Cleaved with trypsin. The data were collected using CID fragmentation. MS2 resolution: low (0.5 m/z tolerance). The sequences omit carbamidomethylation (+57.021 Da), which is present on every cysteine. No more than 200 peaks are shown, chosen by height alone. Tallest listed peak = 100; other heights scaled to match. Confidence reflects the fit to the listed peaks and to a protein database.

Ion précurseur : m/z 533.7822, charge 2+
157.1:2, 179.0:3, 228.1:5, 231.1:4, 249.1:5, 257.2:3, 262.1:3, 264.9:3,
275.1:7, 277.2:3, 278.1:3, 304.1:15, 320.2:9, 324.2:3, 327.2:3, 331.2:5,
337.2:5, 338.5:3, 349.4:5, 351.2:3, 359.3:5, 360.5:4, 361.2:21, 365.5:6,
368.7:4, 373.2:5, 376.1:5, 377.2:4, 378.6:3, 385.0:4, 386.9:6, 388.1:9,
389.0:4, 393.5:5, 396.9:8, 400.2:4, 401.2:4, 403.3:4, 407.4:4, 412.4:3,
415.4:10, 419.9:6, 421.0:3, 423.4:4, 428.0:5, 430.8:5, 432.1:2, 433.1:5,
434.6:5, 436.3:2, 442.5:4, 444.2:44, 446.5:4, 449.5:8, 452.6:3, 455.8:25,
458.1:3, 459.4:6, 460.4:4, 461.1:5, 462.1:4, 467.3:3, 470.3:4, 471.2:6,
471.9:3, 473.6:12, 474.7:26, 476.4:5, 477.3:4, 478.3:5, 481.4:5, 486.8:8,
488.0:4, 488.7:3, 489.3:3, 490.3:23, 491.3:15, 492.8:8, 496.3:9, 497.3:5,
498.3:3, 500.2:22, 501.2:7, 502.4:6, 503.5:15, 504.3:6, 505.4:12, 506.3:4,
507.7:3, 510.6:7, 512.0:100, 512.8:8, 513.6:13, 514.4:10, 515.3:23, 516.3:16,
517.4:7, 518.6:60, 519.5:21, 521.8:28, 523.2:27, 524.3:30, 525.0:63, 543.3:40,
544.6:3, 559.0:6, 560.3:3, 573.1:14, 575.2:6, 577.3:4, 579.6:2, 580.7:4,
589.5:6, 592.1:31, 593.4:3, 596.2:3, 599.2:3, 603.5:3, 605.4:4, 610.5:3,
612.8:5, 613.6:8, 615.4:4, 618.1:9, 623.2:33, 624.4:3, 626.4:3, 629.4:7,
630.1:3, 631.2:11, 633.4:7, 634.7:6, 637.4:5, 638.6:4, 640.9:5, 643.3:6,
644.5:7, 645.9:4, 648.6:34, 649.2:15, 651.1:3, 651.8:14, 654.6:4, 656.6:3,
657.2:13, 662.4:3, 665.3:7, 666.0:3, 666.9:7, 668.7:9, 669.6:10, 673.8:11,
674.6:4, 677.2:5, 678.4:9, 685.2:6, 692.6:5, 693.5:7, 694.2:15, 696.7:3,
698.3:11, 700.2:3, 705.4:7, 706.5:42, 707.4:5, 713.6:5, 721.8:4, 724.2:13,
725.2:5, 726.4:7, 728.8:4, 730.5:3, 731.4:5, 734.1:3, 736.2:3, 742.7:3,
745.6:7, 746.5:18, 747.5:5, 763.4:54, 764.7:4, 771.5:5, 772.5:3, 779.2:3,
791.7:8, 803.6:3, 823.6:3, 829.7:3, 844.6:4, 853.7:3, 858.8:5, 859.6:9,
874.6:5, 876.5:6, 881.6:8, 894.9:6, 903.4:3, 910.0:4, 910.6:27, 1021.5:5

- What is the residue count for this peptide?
  9 residues.

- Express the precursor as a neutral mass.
  The calculation (m/z − 1.00728) × 2 returns 1065.550 Da.

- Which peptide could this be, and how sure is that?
  (carb)-LFGYVPAEK
Probability: 85%
Lower-ranked matches: other (confidence 15%)

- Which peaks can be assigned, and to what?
  444.2 (y4), 543.3 (y5), 706.5 (y6), 763.4 (y7), 455.8 (y8^2), 157.1 (b1), 304.1 (b2), 361.2 (b3), 524.3 (b4), 496.3 (a4), 525.0 (precursor-H2O^2), 707.4 (y6 M+1)

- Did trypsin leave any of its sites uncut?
  None were missed.

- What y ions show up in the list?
  y4, y5, y6, y7 and y8.

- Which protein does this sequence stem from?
  Probable metallo-hydrolase YhfI (yhfI, O07607), residues 43 to 51.

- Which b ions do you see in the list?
  b1, b2, b3 and b4.